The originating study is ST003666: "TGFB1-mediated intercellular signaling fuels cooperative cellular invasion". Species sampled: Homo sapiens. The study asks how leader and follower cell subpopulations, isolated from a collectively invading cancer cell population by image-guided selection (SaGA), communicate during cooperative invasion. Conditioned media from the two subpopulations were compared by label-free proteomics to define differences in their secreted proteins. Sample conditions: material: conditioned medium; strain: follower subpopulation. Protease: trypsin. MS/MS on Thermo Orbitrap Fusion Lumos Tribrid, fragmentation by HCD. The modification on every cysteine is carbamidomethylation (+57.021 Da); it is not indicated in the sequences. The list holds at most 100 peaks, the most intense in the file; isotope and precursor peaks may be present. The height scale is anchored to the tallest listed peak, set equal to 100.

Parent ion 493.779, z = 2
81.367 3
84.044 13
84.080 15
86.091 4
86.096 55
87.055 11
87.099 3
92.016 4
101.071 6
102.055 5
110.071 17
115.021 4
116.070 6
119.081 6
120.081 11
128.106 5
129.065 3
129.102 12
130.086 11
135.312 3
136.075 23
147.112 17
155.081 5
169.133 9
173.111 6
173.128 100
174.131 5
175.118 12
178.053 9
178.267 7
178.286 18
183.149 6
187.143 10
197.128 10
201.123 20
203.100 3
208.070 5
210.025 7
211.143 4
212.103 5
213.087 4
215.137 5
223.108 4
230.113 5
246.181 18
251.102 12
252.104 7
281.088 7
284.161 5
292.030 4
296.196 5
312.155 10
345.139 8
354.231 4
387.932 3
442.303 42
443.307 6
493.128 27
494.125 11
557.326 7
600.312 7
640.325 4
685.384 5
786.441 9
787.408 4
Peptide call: SLTQDPVVK 0.99
Mods: none
Chemical formula: C43H75N11O15
Matched intensity: 60%
Cleavages seen: 6 of 8
Protein: Heat shock 70 kDa protein 4L (HSPA4L, O95757)
Residues: 759-767
Neutral mass: 985.543 Da
Cleavage: one end was not made by the enzyme
Order taken from the database: S1-L2, P6-V7
Fragment ions: 147.112 y1; 246.181 y2; 442.303 y4; 557.326 y5; 685.384 y6; 786.441 y7; 201.123 b2; 129.102 y1-H2O; 130.086 y1-NH3; 284.161 b3-H2O; 173.128 a2; 169.133 internal PV-CO; 187.143 internal LT-CO; 197.128 internal PV; 212.103 internal TQ-H2O; 213.087 internal DP; 215.137 internal LT; 230.113 internal TQ; 296.196 internal PVV; 312.155 internal DPV; 345.139 internal TQD; 84.044 imm(Q-NH3); 84.080 imm(K-NH3); 86.096 imm(L/I); 101.071 imm(Q); 87.099 imm(L/I) isotope; 174.131 a2 isotope; 443.307 y4 isotope